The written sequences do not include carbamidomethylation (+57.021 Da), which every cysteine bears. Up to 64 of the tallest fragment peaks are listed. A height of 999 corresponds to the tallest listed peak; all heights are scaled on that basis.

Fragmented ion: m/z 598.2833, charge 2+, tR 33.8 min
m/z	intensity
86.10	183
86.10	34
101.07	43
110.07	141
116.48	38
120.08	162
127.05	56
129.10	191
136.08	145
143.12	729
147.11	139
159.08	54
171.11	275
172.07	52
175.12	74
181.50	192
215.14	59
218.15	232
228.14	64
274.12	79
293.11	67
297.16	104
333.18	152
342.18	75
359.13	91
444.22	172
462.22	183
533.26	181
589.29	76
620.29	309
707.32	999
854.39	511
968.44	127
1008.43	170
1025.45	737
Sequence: GLGNFSSAEDAK (0.99)
Formula: C50H78N14O20; Calculated monoisotopic mass: 1194.5517 Da; Backbone bonds with an ion: 10 of 11; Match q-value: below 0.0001; From protein: MaoC family domain-containing protein (TGME49_229140, A0A125YVZ4); Location: 156-167; Species: Toxoplasma gondii; Residues whose order the peaks leave open: G1-L2
Peak labels: 707.32 -> y7 | 1025.45 -> y10 | 143.12 -> a2 | 854.39 -> y8 | 620.29 -> y6 | 171.11 -> b2 | 218.15 -> y2 | 129.10 -> y1-H2O | 86.10 -> immonium L/I | 462.22 -> y4 | 533.26 -> y5 | 1008.43 -> y10-NH3 | 120.08 -> immonium F | 333.18 -> y3 | 147.11 -> y1 | 968.44 -> y9 | 342.18 -> b4 | 228.14 -> b3 | 159.08 -> internal SA | 172.07 -> internal GN

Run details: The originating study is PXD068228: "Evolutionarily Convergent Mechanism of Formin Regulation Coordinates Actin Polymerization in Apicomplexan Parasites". Species of origin: Toxoplasma gondii ME49. Proteolysis was carried out with trypsin. MS used: Orbitrap Eclipse.